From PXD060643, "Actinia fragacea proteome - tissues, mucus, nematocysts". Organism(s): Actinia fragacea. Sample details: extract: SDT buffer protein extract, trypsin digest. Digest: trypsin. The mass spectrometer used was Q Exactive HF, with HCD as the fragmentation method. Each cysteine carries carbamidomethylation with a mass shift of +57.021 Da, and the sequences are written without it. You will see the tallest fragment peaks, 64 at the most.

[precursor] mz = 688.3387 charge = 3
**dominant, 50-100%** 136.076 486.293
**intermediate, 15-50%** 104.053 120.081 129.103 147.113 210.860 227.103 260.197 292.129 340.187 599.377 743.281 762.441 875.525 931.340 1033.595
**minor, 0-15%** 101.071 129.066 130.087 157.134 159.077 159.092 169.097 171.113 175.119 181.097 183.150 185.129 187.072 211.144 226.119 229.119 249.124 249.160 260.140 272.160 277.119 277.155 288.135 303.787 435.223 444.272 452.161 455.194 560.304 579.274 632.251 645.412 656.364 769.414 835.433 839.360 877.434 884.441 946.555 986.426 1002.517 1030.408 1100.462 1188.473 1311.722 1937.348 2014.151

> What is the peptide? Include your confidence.
YQYCQMGVSALYLPEIK
Estimated confidence: 99%
Runners-up: none in contention

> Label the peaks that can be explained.
101.071	immonium Q
104.053	immonium M
129.103	y1-18
130.087	y1-17
136.076	immonium Y
147.113	y1
157.134	internal AL-28
159.077	internal SA
183.150	internal LP-28
185.129	internal AL
211.144	internal LP
227.103	internal PE
249.160	internal LY-28
260.197	y2
272.160	internal SAL
277.155	internal LY
292.129	b2
340.187	internal LPE
435.223	internal SALY
452.161	internal QYC
455.194	b3
486.293	y4
599.377	y5
743.281	b5
762.441	y6
875.525	y7
877.434	y15-18^2+
931.340	b7
946.555	y8
1030.408	b8
1033.595	y9
1188.473	b10